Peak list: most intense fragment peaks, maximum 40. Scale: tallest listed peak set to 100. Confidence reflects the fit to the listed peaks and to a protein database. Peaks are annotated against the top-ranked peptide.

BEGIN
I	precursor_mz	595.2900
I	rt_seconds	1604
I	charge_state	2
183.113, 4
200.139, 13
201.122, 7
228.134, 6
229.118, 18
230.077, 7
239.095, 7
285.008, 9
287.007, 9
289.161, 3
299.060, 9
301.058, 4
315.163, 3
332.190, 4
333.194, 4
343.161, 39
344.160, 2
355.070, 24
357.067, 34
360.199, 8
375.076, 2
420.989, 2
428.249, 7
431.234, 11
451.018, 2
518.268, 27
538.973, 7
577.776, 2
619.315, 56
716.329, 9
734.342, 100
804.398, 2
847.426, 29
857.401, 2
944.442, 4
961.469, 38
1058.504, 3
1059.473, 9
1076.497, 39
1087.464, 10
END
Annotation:
289.16	y(2) +NR
360.20	y(3) +A
431.23	y(4) +A
518.27	y(5) +S
619.32	y(6) +T
734.34	y(7) +D
847.43	y(8) +L
961.47	y(9) +N
1076.50	y(10) +D
229.12	b(2) +ID
343.16	b(3) +N
716.33	y(7)-H2O
944.44	y(9)-NH3
1059.47	y(10)-NH3
201.12	a(2)
315.16	a(3)
200.14	NL-CO internal
228.13	NL internal
230.08	DN internal
First choice: IDNLDTSAANR
Probability correct: 90%
Alternative assignments: -
Mods: none; Formula: C47H80N16O20; Calculated mass: 1188.5735 Da; Explained intensity: 74%; Bonds covered: 9 of 10; From protein: Glycosaminoglycan xylosylkinase (FAM20B, O75063); Location: 25-35; Precursor neutral mass: 1188.565 Da; Residues the ladder does not order: N10-R11

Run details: Source species: Homo sapiens. Experimental condition: material: exosomes (extracellular vesicles) from AML blasts; clinical group: acute myeloid leukemia; method: LC-MS/MS, Q Exactive. Method used for fragmentation: HCD.